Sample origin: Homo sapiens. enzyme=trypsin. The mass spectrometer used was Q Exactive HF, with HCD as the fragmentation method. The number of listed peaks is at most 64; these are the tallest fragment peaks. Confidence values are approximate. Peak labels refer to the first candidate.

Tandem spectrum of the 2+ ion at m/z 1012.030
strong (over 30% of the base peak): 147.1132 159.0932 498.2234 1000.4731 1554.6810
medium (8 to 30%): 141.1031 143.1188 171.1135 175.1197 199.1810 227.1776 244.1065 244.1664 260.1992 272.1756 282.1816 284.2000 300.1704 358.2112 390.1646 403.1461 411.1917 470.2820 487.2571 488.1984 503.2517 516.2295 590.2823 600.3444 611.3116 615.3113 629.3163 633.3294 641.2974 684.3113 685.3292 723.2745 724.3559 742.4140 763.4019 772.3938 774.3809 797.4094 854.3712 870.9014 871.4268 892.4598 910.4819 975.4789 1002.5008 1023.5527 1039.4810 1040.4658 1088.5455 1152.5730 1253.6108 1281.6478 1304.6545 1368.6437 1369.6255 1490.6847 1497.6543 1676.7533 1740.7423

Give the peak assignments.
y(1) = 147.1132, y(2) = 260.1992, y(3) = 411.1917, y(4) = 498.2234, y(5) = 611.3116, y(6) = 774.3809, y(8) = 1000.4731, y(11) = 1281.6478, b(2) = 227.1776, b(7) = 742.4140, b(9) = 910.4819, a(2) = 199.1810, int(PAI) = 282.1816, int(DTGE) = 403.1461, int(IPEY) = 503.2517, int(PEYIS) = 590.2823

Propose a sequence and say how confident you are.
ILIDTGEPAIPEYISC[Trioxidation]LK [90%]

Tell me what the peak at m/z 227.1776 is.
The peak at m/z 227.1776 is the ion b(2), which here means the first 2 residues (IL), charge 1+.

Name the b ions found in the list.
b2, b7 and b9.

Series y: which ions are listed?
y1, y2, y3, y4, y5, y6, y8 and y11.